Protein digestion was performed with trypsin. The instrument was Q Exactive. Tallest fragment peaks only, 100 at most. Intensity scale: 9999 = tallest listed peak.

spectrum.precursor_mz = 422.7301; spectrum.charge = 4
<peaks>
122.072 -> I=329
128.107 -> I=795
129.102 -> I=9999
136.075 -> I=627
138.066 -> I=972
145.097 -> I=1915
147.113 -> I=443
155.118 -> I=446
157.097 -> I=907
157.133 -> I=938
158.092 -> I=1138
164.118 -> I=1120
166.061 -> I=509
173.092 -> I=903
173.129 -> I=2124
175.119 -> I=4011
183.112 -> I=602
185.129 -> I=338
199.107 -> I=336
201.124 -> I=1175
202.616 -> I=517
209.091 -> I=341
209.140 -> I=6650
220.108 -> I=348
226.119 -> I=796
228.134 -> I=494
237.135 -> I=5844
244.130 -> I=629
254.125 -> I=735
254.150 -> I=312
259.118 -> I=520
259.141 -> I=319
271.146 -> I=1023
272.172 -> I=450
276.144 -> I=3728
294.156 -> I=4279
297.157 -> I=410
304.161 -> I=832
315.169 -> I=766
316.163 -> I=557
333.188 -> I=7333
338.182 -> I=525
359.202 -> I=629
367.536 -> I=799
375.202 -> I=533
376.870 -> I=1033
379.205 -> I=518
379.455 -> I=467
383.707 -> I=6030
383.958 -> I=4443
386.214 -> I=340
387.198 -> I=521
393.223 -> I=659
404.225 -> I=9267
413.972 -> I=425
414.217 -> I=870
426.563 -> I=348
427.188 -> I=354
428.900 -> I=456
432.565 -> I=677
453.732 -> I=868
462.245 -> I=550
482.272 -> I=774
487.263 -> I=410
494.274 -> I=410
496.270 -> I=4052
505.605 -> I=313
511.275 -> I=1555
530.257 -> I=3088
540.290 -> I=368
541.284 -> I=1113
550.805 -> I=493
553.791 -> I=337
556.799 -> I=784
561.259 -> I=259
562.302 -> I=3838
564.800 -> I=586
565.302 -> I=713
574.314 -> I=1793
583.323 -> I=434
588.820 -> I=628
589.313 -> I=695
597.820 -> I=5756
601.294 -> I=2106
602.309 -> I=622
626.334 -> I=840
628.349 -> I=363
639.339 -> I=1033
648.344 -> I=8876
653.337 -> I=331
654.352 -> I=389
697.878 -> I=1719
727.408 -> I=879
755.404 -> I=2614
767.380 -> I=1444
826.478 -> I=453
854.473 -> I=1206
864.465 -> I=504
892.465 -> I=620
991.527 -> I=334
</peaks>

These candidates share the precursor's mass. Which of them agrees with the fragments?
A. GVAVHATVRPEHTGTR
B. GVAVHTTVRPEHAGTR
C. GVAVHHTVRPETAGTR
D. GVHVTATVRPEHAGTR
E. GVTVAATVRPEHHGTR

Best fit: D

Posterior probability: 99%
Interpreted peaks: [(129.102, "a2"), (145.097, "internal-TA-CO"), (157.097, "b2"), (158.092, "y1-NH3"), (173.092, "internal-TA"), (173.129, "internal-VT-CO"), (175.119, "y1"), (183.112, "internal-VT-H2O"), (201.124, "internal-VT"), (202.616, "y4(2+)"), (209.140, "internal-VH-CO"), (237.135, "internal-VH"), (259.141, "y2-NH3"), (271.146, "y5(2+)"), (276.144, "b3-H2O"), (294.156, "b3"), (316.163, "y3-NH3"), (333.188, "y3"), (338.182, "internal-HVT"), (375.202, "y10(3+)"), (383.707, "y14(4+)"), (383.958, "y14(4+)+i"), (386.214, "y4-H2O"), (387.198, "y4-NH3"), (393.223, "b4"), (404.225, "y4"), (428.900, "b12(3+)"), (432.565, "y12(3+)"), (453.732, "y8-NH3(2+)"), (462.245, "y8(2+)"), (482.272, "internal-VRPE"), (494.274, "b5"), (511.275, "y14(3+)"), (541.284, "y5"), (553.791, "y10-NH3(2+)"), (562.302, "y10(2+)"), (574.314, "b11(2+)"), (588.820, "y11-H2O(2+)"), (589.313, "y11-NH3(2+)"), (597.820, "y11(2+)"), (639.339, "y12-H2O(2+)"), (648.344, "y12(2+)"), (697.878, "y13(2+)"), (767.380, "y7")]